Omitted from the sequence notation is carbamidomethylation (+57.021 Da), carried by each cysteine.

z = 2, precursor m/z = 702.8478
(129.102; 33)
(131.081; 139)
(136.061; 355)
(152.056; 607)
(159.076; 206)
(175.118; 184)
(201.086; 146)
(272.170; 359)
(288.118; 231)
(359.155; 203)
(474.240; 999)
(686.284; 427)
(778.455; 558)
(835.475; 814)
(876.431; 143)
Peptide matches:
  SAEALGPGALVS(+79.97)PR (0.99)
Elemental formula: C57H98N17O22P | Theoretical neutral mass: 1403.6810 Da | Error: +0.0 ppm | Explained intensity: 55% | Backbone bonds with an ion: 6 of 13 | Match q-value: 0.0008 | Protein's organism: Homo sapiens | Measured neutral mass: 1403.681 Da | Order not shown by the fragments: S1-A2, L5-G6, P7-S12
Explained peaks:
131.08 a2
159.08 b2
175.12 y1
201.09 int AE
272.17 y2
288.12 b3
359.16 b4
778.46 y8-H3PO4
835.48 y9-H3PO4
876.43 y8

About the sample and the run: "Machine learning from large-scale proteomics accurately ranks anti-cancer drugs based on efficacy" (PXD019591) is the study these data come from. organism=Homo sapiens. Protease: trypsin. Measurements were performed with Q Exactive Plus as the instrument.